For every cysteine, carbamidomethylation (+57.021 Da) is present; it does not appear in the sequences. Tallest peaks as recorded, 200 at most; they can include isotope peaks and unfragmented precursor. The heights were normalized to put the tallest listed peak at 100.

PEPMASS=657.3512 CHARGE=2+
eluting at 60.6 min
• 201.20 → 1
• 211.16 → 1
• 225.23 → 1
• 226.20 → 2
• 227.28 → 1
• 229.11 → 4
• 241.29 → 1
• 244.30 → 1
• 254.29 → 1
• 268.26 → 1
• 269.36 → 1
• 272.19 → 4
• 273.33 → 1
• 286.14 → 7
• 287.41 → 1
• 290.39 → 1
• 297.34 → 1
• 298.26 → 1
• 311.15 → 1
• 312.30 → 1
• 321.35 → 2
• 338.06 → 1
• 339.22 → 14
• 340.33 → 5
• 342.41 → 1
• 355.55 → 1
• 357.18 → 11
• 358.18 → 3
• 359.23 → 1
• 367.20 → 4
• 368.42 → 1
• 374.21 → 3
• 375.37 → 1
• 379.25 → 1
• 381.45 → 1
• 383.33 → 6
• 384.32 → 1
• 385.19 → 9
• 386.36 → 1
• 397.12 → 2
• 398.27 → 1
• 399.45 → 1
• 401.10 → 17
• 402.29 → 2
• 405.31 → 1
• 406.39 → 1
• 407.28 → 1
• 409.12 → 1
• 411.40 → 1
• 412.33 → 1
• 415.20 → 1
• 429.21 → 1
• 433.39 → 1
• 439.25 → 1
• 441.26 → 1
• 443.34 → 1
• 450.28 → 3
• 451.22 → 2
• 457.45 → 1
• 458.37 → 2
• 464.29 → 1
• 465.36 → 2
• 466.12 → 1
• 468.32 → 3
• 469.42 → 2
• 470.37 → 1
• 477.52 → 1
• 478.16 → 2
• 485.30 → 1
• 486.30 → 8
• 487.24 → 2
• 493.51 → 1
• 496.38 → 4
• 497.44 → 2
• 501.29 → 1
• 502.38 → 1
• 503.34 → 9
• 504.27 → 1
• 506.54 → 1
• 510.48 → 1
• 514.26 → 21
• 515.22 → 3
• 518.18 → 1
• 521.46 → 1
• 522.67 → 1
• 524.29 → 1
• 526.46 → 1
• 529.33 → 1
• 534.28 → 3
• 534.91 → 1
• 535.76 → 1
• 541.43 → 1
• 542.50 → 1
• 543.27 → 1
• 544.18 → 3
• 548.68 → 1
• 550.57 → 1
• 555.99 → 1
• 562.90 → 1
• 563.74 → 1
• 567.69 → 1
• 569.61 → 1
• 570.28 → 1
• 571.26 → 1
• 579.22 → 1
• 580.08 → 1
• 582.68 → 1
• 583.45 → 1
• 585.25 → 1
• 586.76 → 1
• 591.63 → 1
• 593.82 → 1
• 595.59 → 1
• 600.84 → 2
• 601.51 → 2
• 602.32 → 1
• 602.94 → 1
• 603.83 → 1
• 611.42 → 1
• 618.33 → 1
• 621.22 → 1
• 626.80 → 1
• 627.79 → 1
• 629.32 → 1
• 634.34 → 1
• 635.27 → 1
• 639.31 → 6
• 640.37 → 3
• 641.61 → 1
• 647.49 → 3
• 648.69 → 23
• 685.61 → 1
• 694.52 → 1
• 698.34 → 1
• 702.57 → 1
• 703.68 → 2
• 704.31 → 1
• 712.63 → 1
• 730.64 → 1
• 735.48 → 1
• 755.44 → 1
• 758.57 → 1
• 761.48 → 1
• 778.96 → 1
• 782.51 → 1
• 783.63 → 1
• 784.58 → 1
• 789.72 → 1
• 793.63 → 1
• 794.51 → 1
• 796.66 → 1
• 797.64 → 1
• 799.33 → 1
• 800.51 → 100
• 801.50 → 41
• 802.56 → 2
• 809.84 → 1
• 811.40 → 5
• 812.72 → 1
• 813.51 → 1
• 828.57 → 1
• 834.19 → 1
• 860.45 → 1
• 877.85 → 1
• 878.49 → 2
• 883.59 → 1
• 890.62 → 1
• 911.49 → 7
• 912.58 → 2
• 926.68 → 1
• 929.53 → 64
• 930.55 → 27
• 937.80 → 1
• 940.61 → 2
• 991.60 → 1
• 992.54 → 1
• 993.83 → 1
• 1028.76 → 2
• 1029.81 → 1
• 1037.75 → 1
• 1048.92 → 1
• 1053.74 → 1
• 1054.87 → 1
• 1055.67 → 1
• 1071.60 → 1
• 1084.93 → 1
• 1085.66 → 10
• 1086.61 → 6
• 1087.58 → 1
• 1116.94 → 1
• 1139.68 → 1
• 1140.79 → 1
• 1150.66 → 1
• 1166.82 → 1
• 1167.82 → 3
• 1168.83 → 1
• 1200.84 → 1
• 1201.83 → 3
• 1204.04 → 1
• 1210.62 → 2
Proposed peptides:
1) IDGVEPTVENIK (prob. 99%)
Elemental formula: C57H96N14O21
Calculated monoisotopic mass: 1312.6874 Da
Explained intensity: 66%
Bonds covered: 6 of 11
Protein: Phosphate-binding protein (HNR31_000247, A0A7V9Z3Y9)
Order not shown by the fragments: I1-D2, P6-V8, N10-K12
Interpreted peaks:
229.11,b2
286.14,b3
357.18,a4 or y3-NH3
367.20,b4-H2O
374.21,y3
375.37,y3 13C
385.19,b4
386.36,b4 13C
401.10,y7++
496.38,b5-H2O
497.44,b5-H2O 13C
503.34,y4
504.27,y4 13C
514.26,b5
515.22,b5 13C
534.28,y10-H2O++
648.69,precursor-H2O++
800.51,y7
801.50,y7 13C
811.40,b8
911.49,y8-H2O
912.58,y8-H2O 13C
929.53,y8
930.55,y8 13C
1085.66,y10
1086.61,y10 13C

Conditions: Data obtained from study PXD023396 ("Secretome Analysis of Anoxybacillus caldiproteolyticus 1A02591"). Sample: Thermaerobacillus caldiproteolyticus. The proteins were cleaved with trypsin. Run on LTQ Orbitrap Elite, fragmented with CID. Expect fragment mass errors of up to 0.5 m/z.